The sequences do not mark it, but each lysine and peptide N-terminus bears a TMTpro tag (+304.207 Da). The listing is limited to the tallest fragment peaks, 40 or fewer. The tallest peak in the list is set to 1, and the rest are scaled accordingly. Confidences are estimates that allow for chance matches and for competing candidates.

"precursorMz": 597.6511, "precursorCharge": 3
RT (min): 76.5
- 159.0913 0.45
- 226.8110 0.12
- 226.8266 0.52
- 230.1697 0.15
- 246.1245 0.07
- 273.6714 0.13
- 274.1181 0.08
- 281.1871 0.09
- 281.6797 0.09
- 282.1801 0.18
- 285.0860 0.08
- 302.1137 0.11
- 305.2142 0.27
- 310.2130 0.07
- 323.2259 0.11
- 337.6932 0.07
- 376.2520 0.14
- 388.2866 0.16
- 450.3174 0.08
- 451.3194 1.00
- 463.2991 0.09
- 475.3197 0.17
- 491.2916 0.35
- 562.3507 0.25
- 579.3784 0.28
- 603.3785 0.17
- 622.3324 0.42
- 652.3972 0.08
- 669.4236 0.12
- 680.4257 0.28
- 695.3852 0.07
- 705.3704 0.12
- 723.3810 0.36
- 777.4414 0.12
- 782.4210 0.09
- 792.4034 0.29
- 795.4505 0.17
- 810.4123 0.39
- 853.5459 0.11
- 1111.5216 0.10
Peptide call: WMTSWDTQK
P(correct): 0.99
Other possibilities: none
Mods: only the fixed ones | Formula: C69[13C]14H125N15[15N]4O22S | Calculated monoisotopic mass: 1789.9318 Da | Error: -0.2 ppm | Share of listed intensity explained: 68% | Cleavages seen: 8 of 8 | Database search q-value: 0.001 | From protein: Low specificity L-threonine aldolase protein (lta, Q6MM36) | Protein's organism: Bdellovibrio bacteriovorus | Neutral mass: 1789.931 Da | Stretches of unproven order: none
Ion assignments: 451.3194 (y1); 159.0913 (immonium W); 622.3324 (b2); 810.4123 (b4); 723.3810 (b3); 491.2916 (b1); 792.4034 (b4-H2O); 680.4257 (y3); 579.3784 (y2); 305.2142 (tag ion); 562.3507 (y2-NH3); 795.4505 (y4); 705.3704 (b3-H2O); 777.4414 (y4-H2O); 302.1137 (int. WD); 1111.5216 (b6); 463.2991 (a1); 782.4210 (a4); 281.6797 (y2-NH3^2); 274.1181 (int. SW); 695.3852 (a3); 246.1245 (int. SW-CO)

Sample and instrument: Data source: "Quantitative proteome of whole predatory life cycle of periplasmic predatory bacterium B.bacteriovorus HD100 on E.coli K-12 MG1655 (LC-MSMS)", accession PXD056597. This one is from Bdellovibrio bacteriovorus HD100. Sample conditions: strain: HD100 and K-12 MG1655; material: cell pellet; genotype: wild type; medium: Ca/HEPES buffer. Digestion protease: trypsin. Instrument: Orbitrap Fusion Lumos.